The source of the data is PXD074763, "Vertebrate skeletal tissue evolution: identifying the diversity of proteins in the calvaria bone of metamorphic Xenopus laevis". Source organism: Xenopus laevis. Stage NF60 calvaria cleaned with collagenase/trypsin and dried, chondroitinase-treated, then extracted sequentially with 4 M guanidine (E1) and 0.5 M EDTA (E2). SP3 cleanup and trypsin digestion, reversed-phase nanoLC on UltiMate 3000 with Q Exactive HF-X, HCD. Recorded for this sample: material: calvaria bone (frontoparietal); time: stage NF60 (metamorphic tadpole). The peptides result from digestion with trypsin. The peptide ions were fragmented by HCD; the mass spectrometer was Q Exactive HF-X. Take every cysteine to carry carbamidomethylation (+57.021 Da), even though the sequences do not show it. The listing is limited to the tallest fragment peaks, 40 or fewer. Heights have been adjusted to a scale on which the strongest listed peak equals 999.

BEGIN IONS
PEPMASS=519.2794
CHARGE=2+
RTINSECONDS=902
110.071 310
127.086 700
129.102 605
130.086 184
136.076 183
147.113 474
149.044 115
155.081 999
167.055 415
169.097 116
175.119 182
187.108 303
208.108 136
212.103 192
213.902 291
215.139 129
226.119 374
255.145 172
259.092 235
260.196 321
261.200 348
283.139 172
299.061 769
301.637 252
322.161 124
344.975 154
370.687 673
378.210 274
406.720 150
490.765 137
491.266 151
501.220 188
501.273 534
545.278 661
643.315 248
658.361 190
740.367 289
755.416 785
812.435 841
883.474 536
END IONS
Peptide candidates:
#1 GPAGPIGQQGR (very strong)
Modified residues: none | Calculated mass: 1036.5414 Da | Precursor mass error: +2.7 ppm | Cleavages seen: 7 of 10 | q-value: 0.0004 | Order not shown by the fragments: G7-G10
Peak assignments:
mz,ion
175.119,y1
545.278,y5
658.361,y6
755.416,y7
378.210,y7++
812.435,y8
406.720,y8++
883.474,y9
490.765,y10++
155.081,b2
226.119,b3
283.139,b4
208.108,b3-H2O
127.086,a2
255.145,a4
169.097,int(PA)
491.266,y10++ iso1